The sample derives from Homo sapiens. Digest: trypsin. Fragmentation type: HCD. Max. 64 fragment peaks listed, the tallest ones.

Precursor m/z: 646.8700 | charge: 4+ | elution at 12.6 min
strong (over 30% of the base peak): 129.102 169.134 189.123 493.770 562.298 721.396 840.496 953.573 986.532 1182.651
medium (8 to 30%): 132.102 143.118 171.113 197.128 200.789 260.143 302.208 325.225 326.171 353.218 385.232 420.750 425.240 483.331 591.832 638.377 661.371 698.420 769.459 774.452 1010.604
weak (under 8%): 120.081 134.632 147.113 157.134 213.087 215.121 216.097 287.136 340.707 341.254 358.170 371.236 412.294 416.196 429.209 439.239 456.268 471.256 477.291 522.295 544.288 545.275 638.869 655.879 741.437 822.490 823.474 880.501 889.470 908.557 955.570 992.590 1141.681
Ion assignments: 147.113 (y1), 562.298 (y5), 661.371 (y6), 774.452 (y7), 889.470 (y8), 986.532 (y9), 493.770 (y9++), 1182.651 (y11), 591.832 (y11++), 655.879 (y12++), 721.396 (y13++), 129.102 (y1-H2O), 545.275 (y5-NH3), 741.437 (b12-H2O++), 325.225 (int(KPV)), 326.171 (int(PDL)), 416.196 (int(PGNF)), 425.240 (int(VPDL)), 456.268 (int(MKPV)), 522.295 (int(PVPDL)), 120.081 (imm(F))
Suggested sequence: (ac)-DRQHLPLIKMKPVPDLVPGNFK
ID confidence: 0.90
Modifications: acetylation on the N-terminus; Elemental formula: C119H194N32O30S; Error: +5.8 ppm; Explained intensity: 48%; Cleavages seen: 9 of 21; Taxon: Homo sapiens; Precursor neutral mass: 2583.451 Da; Residues the ladder does not order: D1-K9, P12-V13, P18-F21